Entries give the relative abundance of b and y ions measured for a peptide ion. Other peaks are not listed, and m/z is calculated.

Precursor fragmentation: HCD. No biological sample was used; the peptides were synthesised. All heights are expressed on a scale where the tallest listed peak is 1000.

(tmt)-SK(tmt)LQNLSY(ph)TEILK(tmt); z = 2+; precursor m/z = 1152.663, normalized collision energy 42
317.202,140 = b1
376.276,1000 = y1
489.360,540 = y2
571.869,120 = b6++
602.444,250 = y3
615.385,170 = b7++
674.460,550 = b2
731.486,120 = y4
736.899,30 = b8++
787.423,10 = b9++
787.544,230 = b3
832.534,110 = y5
851.945,60 = b10++
915.603,240 = b4
1029.646,390 = b5
1075.564,20 = y6
1142.730,90 = b6
1162.596,30 = y7
1229.762,80 = b7

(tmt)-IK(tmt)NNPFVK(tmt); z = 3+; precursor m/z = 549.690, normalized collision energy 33
343.254,110 = b1
350.760,120 = b2++
360.236,110 = y4++
376.276,290 = y1
407.781,160 = b3++
464.803,1000 = b4++
475.344,340 = y2
513.329,100 = b5++
586.863,460 = b6++
622.413,200 = y3
636.397,240 = b7++
652.908,210 = y7++
719.465,500 = y4
814.555,30 = b3
833.508,50 = y5
928.598,60 = b4
947.551,40 = y6

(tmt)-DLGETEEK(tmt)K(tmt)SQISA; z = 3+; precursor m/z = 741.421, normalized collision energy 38
177.087,50 = y2
345.197,1000 = b1
458.281,180 = b2
515.303,150 = b3
610.392,70 = y7++
644.345,210 = b4
674.914,40 = y8++
680.872,60 = b8++
739.435,30 = y9++
745.393,90 = b5
789.959,40 = y10++
859.501,10 = b9++
862.520,60 = y6
874.436,130 = b6
882.991,40 = y12++
939.533,50 = y13++
967.046,20 = b11++
1003.478,80 = b7
1023.588,20 = b12++